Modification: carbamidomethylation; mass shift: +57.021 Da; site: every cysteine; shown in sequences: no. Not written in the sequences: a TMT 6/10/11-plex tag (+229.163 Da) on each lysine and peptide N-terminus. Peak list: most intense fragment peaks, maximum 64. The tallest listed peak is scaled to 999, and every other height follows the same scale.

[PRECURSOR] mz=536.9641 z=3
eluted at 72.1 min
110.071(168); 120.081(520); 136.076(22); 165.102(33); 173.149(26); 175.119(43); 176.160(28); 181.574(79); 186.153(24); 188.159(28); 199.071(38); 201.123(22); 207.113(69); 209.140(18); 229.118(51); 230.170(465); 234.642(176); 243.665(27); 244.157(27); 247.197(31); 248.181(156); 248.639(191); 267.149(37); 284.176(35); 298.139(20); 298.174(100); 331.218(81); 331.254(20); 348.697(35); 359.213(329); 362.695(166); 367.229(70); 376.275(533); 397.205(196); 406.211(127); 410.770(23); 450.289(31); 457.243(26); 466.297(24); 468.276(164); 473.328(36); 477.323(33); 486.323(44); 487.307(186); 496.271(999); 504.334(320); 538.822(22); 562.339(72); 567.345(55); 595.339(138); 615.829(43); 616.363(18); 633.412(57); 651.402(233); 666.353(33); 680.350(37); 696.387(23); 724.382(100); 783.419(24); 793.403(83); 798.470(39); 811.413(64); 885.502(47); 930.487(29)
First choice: EHVESFFQK
Match probability: 99%
Modified residues: only the fixed ones
Formula: C69[13C]8H115N15[15N]2O20
Calculated monoisotopic mass: 1607.8713 Da
Protein's organism: Mus musculus
Observed mass: 1607.870 Da
Stretches of unproven order: none
Peaks accounted for: 376.275 [y1], 504.334 [y2], 651.402 [y3], 798.470 [y4], 885.502 [y5], 359.213 [b1], 496.271 [b2], 248.639 [b2++], 595.339 [b3], 298.174 [b3++], 724.382 [b4], 362.695 [b4++], 811.413 [b5], 406.211 [b5++], 486.323 [y2-H2O], 487.307 [y2-NH3], 244.157 [y2-NH3++], 793.403 [b5-H2O], 397.205 [b5-H2O++], 331.218 [a1], 468.276 [a2], 567.345 [a3], 696.387 [a4], 783.419 [a5], 201.123 [int. VE-CO], 229.118 [int. VE], 110.071 [imm H], 120.081 [imm F], 230.170 [tag ion]

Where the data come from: Sample from Mus musculus. Hippocampus lysis, trypsin digestion, TMT 10-plex labelling, pooling, C18 cleanup, sequential TiO2/Fe-NTA phosphoenrichment (flow-through for total proteome), high-pH reversed-phase fractionation; DDA on Orbitrap Eclipse with HCD MS2 or SPS MS3. Sample details: strain: C57BL/6J background; material: hippocampus; time: postnatal day 20; extract: total proteome (phospho-enrichment flow-through), high-pH reversed-phase fraction; tmt mix: 5 control and 5 Ndr1/2 double knockout hippocampi; fraction: high-pH fraction 4. Enzyme: trypsin. For these measurements the instrument was Orbitrap Eclipse and fragmentation was done by HCD.